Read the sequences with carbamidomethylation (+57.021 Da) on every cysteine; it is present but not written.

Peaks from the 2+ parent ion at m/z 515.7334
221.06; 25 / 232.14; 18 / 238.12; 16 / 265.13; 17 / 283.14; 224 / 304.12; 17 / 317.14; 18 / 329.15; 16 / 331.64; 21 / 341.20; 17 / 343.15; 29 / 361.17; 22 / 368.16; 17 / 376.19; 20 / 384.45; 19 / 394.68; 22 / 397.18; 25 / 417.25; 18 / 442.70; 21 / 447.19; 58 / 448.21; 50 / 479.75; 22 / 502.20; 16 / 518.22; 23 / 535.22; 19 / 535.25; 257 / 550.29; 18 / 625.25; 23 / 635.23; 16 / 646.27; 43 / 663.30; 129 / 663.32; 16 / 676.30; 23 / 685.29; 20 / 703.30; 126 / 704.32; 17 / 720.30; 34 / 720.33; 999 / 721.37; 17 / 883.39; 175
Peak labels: 720.33 -> y_7; 535.25 -> y_5; 283.14 -> a_2; 883.39 -> y_8; 663.30 -> y_6; 703.30 -> y_7-NH3; 448.21 -> y_4; 646.27 -> y_6-NH3; 518.22 -> y_5-NH3; 232.14 -> y_2; 304.12 -> internal STD; 368.16 -> b_3; 329.15 -> y_3-H2O
Proposed peptide: FYGQSTDGR [0.99]
Modifications: none
Explained intensity: 78%
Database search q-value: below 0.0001
Protein match: LptC-related lipopolysaccharide assembly protein (CCNA_03716, A0A0H3CE40)
Protein positions: 88-96
Neutral mass: 1029.452 Da
Stretches of unproven order: T6-D7, G8-R9

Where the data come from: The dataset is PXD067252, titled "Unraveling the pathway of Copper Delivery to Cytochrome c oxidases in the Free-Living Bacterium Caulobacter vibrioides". The sample comes from Caulobacter vibrioides NA1000. Sample details: strain: NA1000; material: whole cells. The protease used was trypsin. The spectra were recorded on timsTOF Pro.